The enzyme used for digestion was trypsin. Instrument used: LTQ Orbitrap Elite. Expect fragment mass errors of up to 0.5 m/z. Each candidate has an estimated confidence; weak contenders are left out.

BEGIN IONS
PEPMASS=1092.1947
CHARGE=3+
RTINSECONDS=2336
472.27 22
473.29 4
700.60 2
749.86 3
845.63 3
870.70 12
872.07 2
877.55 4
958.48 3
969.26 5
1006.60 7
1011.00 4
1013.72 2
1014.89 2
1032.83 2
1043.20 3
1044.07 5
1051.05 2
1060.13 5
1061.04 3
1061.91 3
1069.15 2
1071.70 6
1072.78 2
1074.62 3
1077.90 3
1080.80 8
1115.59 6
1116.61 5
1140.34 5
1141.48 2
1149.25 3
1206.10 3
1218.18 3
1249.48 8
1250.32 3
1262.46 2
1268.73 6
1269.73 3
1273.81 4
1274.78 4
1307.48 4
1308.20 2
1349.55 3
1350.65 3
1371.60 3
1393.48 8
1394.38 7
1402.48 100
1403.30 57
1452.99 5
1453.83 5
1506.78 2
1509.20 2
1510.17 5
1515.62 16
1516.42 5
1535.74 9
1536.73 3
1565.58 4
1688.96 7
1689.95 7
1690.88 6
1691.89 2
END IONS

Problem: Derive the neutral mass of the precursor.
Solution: It is 3273.562 Da, since (m/z − 1.00728) × 3 gives that value.

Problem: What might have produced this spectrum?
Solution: AWLYEDSIHPHADKNPRPLC[Carbamidomethyl]WTDPEVK
Est. probability: 0.99
Close rivals: none

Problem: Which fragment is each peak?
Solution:
* 472.27 = y4
* 870.70 = y14^2
* 1080.80 = y18^2
* 1149.25 = y19^2
* 1249.48 = y21^2
* 1452.99 = y24^2
* 1115.59 = b9
* 1349.55 = b11
* 1535.74 = b13
* 1402.48 = b23^2
* 1515.62 = b25^2
* 473.29 = y4 M+1
* 1116.61 = b9 M+1
* 1350.65 = b11 M+1
* 1536.73 = b13 M+1

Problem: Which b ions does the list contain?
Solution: b9, b11, b13, b23 and b25.

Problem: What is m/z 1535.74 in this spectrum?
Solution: m/z 1535.74 represents b13, namely the first 13 residues (AWLYEDSIHPHAD), charge 1+.